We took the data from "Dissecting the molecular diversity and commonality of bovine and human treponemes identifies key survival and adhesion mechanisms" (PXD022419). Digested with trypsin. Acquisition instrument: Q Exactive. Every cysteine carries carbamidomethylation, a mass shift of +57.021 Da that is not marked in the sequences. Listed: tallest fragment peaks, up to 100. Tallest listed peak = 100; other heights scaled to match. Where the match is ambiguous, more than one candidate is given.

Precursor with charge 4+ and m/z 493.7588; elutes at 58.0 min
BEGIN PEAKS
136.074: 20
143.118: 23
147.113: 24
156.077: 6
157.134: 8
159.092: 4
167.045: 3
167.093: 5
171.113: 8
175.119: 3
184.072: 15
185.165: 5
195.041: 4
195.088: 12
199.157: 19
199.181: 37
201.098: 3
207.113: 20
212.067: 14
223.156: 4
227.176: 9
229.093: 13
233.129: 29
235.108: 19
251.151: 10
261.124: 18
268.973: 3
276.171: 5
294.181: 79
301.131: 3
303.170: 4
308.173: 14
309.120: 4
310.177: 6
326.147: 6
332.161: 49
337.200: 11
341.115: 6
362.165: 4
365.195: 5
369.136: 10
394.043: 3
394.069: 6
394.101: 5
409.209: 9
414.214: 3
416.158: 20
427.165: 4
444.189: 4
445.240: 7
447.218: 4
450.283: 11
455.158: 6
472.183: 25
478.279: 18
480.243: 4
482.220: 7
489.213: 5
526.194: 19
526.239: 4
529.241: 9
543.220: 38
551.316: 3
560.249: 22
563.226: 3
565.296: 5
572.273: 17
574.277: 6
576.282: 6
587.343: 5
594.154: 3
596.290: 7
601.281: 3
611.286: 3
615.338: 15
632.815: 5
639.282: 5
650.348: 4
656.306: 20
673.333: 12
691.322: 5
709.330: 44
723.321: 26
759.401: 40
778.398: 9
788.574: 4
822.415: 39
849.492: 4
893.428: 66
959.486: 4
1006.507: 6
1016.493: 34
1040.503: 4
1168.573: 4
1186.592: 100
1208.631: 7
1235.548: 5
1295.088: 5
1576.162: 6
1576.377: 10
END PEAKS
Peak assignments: 147.113 (y1+), 294.181 (y2+), 409.209 (y3+), 572.273 (y4+), 709.330 (y5+), 822.415 (y6+), 959.486 (y7+), 480.243 (y7++), 1016.493 (y8+), 565.296 (y9++), 1186.592 (y10+), 650.348 (y11++), 229.093 (b2+), 326.147 (b3+), 489.213 (b4+), 560.249 (b5+), 673.333 (b6+), 276.171 (y2-H2O+), 691.322 (y5-H2O+), 212.067 (b2-NH3+), 309.120 (b3-NH3+), 472.183 (b4-NH3+), 543.220 (b5-NH3+), 656.306 (b6-NH3+), 201.098 (a2+), 143.118 (internal IG-CO), 167.093 (internal GH-CO), 171.113 (internal IG), 195.088 (internal GH), 199.181 (internal LI-CO), 207.113 (internal YA-CO), 223.156 (internal HL-CO), 227.176 (internal LI), 233.129 (internal PY-CO), 235.108 (internal YA), 251.151 (internal HL), 261.124 (internal PY), 301.131 (internal HY), 308.173 (internal LGH), 332.161 (internal PYA), 365.195 (internal GLGH), 414.214 (internal LHY), 416.158 (internal HYD), 529.241 (internal LHYD), 563.226 (internal HYDF), 136.074 (imm Y)
Proposed sequence: NNPYALIGLGHLHYDFK
Confidence: very strong, 99%
Other possibilities: -
Mods: none
Chemical formula: C93H134N24O24
Monoisotopic mass: 1971.0003 Da
Error: +2.9 ppm
Intensity explained: 65%
Cleavages seen: 15 of 16
Order not fixed by the main ion series: none